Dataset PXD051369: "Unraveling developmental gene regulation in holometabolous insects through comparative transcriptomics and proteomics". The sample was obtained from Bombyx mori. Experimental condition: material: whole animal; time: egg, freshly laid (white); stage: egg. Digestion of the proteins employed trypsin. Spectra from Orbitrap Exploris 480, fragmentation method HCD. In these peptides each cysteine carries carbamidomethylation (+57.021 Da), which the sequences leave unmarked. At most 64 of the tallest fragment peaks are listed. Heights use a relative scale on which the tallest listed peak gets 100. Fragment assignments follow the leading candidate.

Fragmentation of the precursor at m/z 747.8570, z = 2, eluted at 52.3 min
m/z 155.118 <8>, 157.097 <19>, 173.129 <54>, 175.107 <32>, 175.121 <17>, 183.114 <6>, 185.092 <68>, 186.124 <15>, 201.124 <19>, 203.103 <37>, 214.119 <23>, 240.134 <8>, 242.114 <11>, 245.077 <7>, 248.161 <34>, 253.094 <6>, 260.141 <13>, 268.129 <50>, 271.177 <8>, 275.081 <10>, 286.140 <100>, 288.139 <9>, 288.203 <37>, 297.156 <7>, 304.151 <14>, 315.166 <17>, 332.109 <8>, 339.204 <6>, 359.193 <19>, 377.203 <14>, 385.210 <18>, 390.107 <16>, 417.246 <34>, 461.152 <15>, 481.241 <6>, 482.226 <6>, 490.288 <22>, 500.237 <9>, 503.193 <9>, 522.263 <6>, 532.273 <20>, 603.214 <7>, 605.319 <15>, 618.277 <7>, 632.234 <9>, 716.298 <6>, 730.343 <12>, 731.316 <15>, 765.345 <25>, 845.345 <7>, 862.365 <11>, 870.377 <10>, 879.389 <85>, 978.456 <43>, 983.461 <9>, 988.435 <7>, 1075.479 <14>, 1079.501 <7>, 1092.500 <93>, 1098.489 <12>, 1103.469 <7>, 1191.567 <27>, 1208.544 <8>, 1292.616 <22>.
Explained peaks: 173.129 int(TV-CO), 175.107 a2, 183.114 int(TV-H2O), 185.092 b2-H2O, 186.124 int(VN-CO), 201.124 int(TV), 203.103 b2, 214.119 int(VN), 248.161 y2, 275.081 int(NC), 286.140 b3-H2O, 297.156 int(TVN-H2O), 304.151 b3, 315.166 int(TVN), 359.193 y3-H2O, 377.203 y3, 385.210 b4-H2O, 390.107 int(NCD), 490.288 y4, 500.237 b5-NH3, 503.193 int(NCDL), 605.319 y5, 765.345 y6, 862.365 y7-NH3, 879.389 y7, 978.456 y8, 1075.479 y9-NH3, 1092.500 y9, 1191.567 y10, 1292.616 y11
Assignment: TTTVNVNCDLETK
Certainty: 0.99
Calculated monoisotopic mass: 1493.7032 Da
Precursor mass error: -2.5 ppm
Explained intensity: 68%
Bond coverage: 10 of 12
Protein match: Glucosidase 2 subunit beta (101746261, L8B6C5)
Position in protein: 474-486
Species: Bombyx mori